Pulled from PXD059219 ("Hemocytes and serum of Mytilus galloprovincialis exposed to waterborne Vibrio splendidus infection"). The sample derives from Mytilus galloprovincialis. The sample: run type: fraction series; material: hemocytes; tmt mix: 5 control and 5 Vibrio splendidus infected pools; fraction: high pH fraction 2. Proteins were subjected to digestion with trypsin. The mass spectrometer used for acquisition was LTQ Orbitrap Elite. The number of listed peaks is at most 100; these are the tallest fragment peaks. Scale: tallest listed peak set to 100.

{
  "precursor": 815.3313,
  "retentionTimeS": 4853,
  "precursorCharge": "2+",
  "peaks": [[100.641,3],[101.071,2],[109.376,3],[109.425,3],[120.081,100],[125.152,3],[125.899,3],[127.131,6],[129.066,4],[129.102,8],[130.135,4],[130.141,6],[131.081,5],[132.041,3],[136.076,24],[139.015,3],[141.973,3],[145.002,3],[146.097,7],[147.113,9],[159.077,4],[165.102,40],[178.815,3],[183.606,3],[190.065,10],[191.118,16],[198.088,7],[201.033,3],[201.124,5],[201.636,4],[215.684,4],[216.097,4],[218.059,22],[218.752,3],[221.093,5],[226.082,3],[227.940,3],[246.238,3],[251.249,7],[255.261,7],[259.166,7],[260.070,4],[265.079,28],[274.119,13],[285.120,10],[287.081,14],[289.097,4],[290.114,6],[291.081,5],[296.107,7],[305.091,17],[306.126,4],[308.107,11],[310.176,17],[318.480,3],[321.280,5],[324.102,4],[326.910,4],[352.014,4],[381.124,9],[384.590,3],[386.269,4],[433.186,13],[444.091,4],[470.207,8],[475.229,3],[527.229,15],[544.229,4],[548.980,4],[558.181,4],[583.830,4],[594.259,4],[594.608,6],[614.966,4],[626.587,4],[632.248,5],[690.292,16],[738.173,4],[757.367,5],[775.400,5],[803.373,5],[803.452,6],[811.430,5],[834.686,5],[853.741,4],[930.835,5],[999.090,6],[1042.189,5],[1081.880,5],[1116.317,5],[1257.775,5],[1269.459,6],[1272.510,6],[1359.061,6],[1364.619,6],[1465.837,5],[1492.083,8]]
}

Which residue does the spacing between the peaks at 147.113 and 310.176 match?
A gap of 163.063 fits tyrosine (Y), residue mass 163.063.

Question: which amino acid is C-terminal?
K, lysine.

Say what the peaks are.
147.113 y1 +K | 310.176 y2 +Y | 470.207 y3 +C(cam) | 527.229 y4 +G | 690.292 y5 +Y | 803.373 y6 +L | 308.107 b2 +FC(cam) | 129.102 y1-H2O | 198.088 int(GSA-H2O) | 216.097 int(GSA) | 287.081 int(C(cam)GS-H2O) | 289.097 int(AGC(cam)) | 305.091 int(C(cam)GS) | 381.124 int(YGC(cam)) | 120.081 imm(F) | 136.076 imm(Y)

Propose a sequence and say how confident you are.
FC(cam)GSAGC(cam)SLYGC(cam)YK
Match probability: 0.99
Lower-ranked matches: -

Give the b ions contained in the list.
b2.